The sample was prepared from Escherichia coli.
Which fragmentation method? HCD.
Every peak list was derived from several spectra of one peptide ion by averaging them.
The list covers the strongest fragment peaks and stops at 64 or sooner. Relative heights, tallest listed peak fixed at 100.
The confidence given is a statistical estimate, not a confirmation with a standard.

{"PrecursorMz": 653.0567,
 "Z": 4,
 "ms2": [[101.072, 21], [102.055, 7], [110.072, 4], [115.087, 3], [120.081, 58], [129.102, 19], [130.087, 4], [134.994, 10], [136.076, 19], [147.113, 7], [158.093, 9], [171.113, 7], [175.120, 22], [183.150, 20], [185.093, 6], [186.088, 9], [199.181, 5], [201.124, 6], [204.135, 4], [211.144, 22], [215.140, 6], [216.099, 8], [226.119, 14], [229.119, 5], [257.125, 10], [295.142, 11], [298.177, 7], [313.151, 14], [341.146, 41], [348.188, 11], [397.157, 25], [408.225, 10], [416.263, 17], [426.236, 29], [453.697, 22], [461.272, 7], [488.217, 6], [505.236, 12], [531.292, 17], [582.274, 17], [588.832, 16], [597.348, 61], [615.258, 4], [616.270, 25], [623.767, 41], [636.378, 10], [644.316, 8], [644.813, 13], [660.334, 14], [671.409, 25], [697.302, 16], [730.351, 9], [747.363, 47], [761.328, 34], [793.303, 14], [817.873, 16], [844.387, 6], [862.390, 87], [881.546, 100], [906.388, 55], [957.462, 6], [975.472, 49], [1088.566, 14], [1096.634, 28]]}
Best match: AHHM[Oxidation]DANLPQDFQILDSEDQLR, near certain
PTMs: oxidation on M4; Matched intensity: 60%; Organism: Escherichia coli
Annotation: 101.072 = immonium Q, 102.055 = immonium E, 110.072 = immonium H, 120.081 = immonium F, 158.093 = y1-NH3, 175.120 = y1, 183.150 = internal-LP-CO, 186.088 = internal-AN, 201.124 = internal-LD-CO, 211.144 = internal-LP, 226.119 = internal-PQ, 229.119 = internal-LD, 341.146 = internal-PQD, 397.157 = b7^2+, 416.263 = y3, 453.697 = b8^2+, 488.217 = internal-PQDF, 531.292 = y4, 615.258 = b11-NH3^2+, 616.270 = internal-PQDFQ, 623.767 = b11^2+, 660.334 = y5, 697.302 = b12^2+, 747.363 = y6, 761.328 = b13^2+, 793.303 = b7, 817.873 = b14^2+, 844.387 = y7-H2O, 862.390 = y7, 906.388 = b8, 957.462 = y8-H2O, 975.472 = y8, 1088.566 = y9